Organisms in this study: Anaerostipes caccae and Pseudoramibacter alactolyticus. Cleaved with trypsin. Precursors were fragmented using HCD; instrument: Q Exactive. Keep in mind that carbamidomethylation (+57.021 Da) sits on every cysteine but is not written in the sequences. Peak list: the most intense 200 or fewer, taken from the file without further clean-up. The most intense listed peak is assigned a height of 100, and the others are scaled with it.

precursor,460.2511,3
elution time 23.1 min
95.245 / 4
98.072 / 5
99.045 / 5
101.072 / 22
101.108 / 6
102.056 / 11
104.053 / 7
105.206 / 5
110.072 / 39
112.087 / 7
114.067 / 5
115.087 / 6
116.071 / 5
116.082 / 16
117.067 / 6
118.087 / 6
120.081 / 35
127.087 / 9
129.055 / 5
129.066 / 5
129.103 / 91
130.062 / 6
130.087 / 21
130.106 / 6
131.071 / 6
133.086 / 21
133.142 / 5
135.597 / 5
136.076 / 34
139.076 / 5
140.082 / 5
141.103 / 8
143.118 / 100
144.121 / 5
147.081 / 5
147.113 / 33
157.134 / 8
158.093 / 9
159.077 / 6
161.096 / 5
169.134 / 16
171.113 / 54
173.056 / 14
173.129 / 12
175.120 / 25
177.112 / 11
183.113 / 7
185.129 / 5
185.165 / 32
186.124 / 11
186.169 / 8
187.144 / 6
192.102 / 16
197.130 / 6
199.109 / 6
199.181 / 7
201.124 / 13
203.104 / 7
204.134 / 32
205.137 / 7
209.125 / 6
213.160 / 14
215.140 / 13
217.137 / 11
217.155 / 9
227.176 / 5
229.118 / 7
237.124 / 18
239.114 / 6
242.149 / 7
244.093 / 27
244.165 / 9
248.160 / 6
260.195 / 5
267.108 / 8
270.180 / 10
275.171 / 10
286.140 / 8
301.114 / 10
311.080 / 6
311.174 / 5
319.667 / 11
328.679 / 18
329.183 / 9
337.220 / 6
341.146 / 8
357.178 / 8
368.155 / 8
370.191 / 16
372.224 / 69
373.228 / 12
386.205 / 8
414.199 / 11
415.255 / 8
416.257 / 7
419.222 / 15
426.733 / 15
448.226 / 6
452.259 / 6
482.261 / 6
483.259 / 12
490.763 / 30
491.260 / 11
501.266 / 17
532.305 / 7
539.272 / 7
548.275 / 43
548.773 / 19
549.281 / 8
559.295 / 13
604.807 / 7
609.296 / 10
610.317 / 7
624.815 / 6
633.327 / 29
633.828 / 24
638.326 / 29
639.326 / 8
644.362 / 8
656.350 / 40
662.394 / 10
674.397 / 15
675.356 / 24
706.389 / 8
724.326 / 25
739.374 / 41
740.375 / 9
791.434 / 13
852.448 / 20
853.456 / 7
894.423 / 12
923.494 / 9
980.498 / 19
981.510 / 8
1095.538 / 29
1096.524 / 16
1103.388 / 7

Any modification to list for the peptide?
No, none to report.

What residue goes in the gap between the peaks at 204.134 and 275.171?
Here the gap is 71.037, a match for alanine (A) with its residue mass of 71.037.

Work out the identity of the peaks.
147.11 = y1 +K | 204.13 = y2 +G | 275.17 = y3 +A | 372.22 = y4 +P | 501.27 = y5 +E | 638.33 = y6 +H | 319.67 = y6²⁺ | 739.37 = y7 +T | 370.19 = y7²⁺ | 426.73 = y8²⁺ +L | 923.49 = y9 +A | 490.76 = y10²⁺ +G | 1095.54 = y11 +D | 548.28 = y11²⁺ | 633.33 = y13²⁺ +GI | 171.11 = b2 +IG | 129.10 = y1-H2O | 130.09 = y1-NH3 | 186.12 = y2-H2O | 483.26 = y5-H2O | 539.27 = y11-H2O²⁺ | 624.82 = y13-NH3²⁺ | 143.12 = a2 | 101.07 = int GA-CO | 129.07 = int GA | 157.13 = int AL-CO | 173.06 = int DG | 185.13 = int AL | 187.14 = int LT-CO | 197.13 = int LT-H2O | 201.12 = int ID-CO | 215.14 = int LT | 229.12 = int ID | 239.11 = int TH | 242.15 = int GAL | 244.09 = int DGA | 267.11 = int HE | 286.14 = int GID | 357.18 = int IDGA | 368.16 = int THE | 101.11 = immonium K | 102.06 = immonium E | 110.07 = immonium H | 130.11 = y1-H2O+i | 144.12 = a2+i | 205.14 = y2+i | 373.23 = y4+i | 491.26 = y10²⁺+i | 548.77 = y11²⁺+i | 633.83 = y13²⁺+i | 639.33 = y6+i | 740.38 = y7+i

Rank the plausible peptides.
1. IGIDGALTHEPAGK [99%]

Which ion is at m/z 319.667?
The ion at m/z 319.667 is y6²⁺, corresponding to the last 6 residues (HEPAGK), charge 2+.

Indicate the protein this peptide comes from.
Acetate kinase (ackA, B0M9X0, Anaerostipes caccae), residues 36 to 49.